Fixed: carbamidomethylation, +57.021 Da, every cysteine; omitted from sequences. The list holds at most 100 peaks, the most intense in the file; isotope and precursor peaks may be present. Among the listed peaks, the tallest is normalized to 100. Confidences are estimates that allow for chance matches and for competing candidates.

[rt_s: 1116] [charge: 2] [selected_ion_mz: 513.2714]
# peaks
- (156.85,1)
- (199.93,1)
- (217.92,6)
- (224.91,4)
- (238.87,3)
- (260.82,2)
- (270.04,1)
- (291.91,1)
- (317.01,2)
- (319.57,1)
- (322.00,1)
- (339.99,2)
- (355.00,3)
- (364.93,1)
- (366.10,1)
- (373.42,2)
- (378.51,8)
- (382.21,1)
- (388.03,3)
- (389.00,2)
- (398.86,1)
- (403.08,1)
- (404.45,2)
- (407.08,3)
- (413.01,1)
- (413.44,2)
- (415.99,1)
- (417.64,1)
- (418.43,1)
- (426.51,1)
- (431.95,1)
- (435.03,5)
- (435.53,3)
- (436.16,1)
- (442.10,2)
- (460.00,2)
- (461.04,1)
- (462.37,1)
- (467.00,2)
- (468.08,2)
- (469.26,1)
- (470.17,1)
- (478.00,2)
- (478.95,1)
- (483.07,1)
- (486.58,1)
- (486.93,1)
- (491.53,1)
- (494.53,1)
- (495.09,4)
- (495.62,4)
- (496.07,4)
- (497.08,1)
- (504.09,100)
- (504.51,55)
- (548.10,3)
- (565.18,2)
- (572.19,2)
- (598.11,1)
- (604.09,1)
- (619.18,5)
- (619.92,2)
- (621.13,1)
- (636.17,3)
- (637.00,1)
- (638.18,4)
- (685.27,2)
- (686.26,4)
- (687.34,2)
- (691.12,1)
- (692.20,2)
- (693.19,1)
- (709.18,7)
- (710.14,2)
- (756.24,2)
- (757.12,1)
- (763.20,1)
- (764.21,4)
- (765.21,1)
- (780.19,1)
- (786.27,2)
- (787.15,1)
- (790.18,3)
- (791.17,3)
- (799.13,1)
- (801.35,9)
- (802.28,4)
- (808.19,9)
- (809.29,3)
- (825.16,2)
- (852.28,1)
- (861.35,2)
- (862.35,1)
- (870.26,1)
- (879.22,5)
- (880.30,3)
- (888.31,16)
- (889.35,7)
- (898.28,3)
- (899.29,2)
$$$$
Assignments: 217.92 y2 +AK, 388.03 y4 +AV, 686.26 y7 +NAI, 801.35 y8 +D, 888.31 y9 +S, 224.91 b2 +HS, 339.99 b3 +D, 638.18 b6 +NAI, 709.18 b7 +A, 808.19 b8 +V, 879.22 b9 +A, 790.18 b8-H2O, 791.17 b8-NH3, 861.35 b9-H2O, 504.09 precursor-H2O²⁺, 687.34 y7 13C, 710.14 b7 13C, 802.28 y8 13C, 809.29 b8 13C, 862.35 b9-H2O 13C, 880.30 b9 13C, 889.35 y9 13C
Top hit: HSDNAIAVAK
Estimated probability: 0.99
Mods: none
Theoretical neutral mass: 1024.5302 Da
Precursor mass error: -1.9 ppm
Bonds covered: 7 of 9
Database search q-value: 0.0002

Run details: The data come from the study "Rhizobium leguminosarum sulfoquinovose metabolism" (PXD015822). Source species: Rhizobium cf. leguminosarum. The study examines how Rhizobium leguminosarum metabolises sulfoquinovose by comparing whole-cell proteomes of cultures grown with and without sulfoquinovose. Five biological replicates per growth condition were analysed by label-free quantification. Proteins were cut into peptides with trypsin. Data were collected with CID fragmentation on LTQ Orbitrap Elite. Fragments were measured at unit resolution, so match them within 0.5 m/z.